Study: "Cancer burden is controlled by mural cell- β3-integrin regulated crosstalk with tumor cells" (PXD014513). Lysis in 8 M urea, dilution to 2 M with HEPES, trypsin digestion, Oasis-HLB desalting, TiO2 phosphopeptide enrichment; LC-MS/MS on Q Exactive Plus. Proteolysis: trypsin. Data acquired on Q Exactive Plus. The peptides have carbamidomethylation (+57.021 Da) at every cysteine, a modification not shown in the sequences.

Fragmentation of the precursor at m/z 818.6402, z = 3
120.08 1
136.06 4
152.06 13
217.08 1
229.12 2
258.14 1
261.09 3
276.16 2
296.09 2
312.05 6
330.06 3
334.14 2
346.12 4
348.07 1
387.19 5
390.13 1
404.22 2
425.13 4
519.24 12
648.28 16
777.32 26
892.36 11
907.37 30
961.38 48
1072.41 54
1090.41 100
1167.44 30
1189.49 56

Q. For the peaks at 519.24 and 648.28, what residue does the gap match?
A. A residue mass of 129.04, that of glutamate (E), matches the observed gap of 129.04.

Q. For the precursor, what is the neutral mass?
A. 2452.899 Da, which is the difference m/z − 1.00728 multiplied by 3.

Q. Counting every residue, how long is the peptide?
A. Residue count: 20.

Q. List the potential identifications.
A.
* FGESEEVEMEVES(ph)DEEDQEK [almost certain]

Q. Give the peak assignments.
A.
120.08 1 imm. F
136.06 4 ?
152.06 13 ?
217.08 1 ES internal
229.12 2 EV internal
258.14 1 y2-H2O
261.09 3 EM internal
276.16 2 y2
296.09 2 ?
312.05 6 ?
330.06 3 ?
334.14 2 b3
346.12 4 ESE internal
348.07 1 ?
387.19 5 y3-NH3
390.13 1 EME internal
404.22 2 y3
425.13 4 ?
519.24 12 y4
648.28 16 y5
777.32 26 y6
892.36 11 y7
907.37 30 b8
961.38 48 y8-H3PO4
1072.41 54 ?
1090.41 100 y9-H3PO4
1167.44 30 b10
1189.49 56 y10-H3PO4

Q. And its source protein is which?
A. Splicing factor 3A subunit 1 (Sf3a1, Q8K4Z5), residues 317 to 336.

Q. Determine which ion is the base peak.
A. m/z 1090.41 represents y9-H3PO4, namely the last 9 residues (ESDEEDQEK), charge 1+ after loss of phosphoric acid.

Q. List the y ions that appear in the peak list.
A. y2, y3, y4, y5, y6 and y7.

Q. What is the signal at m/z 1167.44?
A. What appears at m/z 1167.44 is b10, namely the first 10 residues (FGESEEVEME), charge 1+.